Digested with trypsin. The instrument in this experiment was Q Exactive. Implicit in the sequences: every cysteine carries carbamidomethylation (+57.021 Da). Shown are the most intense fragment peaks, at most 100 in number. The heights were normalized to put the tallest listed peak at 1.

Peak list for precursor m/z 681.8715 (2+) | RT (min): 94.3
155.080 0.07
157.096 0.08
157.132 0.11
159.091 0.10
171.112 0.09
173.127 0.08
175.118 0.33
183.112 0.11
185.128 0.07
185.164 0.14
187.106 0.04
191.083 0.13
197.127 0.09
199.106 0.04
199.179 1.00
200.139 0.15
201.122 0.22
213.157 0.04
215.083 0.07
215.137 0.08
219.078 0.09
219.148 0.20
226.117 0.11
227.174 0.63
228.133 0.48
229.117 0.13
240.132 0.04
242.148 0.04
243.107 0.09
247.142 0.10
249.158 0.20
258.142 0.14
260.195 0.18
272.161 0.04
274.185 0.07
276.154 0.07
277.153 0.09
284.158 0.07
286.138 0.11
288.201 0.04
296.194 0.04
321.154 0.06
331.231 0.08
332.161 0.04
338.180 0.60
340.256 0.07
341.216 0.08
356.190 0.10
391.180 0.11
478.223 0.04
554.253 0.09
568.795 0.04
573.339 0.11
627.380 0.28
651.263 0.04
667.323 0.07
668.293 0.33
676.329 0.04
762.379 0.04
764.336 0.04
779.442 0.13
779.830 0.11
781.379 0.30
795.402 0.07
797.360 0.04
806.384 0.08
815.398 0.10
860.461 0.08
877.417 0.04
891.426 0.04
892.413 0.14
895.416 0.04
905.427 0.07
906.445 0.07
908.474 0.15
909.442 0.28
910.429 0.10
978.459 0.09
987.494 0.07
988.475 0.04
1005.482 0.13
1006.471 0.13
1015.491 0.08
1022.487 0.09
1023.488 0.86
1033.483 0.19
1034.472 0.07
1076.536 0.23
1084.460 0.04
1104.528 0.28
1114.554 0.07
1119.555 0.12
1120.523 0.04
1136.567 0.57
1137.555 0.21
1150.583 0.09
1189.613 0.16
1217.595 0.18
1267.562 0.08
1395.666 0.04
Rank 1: LLLNQLNTDYR
Certainty: confident, 99%
Mods: none; Theoretical neutral mass: 1361.7303 Da; Error: -1.4 ppm; Cleavages seen: 8 of 10; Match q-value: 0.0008; Observed mass: 1361.728 Da; Order not fixed by the main ion series: T8-D9
Interpreted peaks: y1 at 175.118, y2 at 338.180, y4 at 554.253, y5 at 668.293, y6 at 781.379, y7 at 909.442, y8 at 1023.488, y9 at 1136.567, y9^2 at 568.795, b2 at 227.174, b3 at 340.256, y2-NH3 at 321.154, y5-NH3 at 651.263, y7-H2O at 891.426, y7-NH3 at 892.413, y8-H2O at 1005.482, y8-NH3 at 1006.471, y9-NH3 at 1119.555, a2 at 199.179, internal LN-CO at 200.139, internal LN at 228.133, internal QL at 242.148, internal NQ at 243.107, internal LLN at 341.216, internal LNQ at 356.190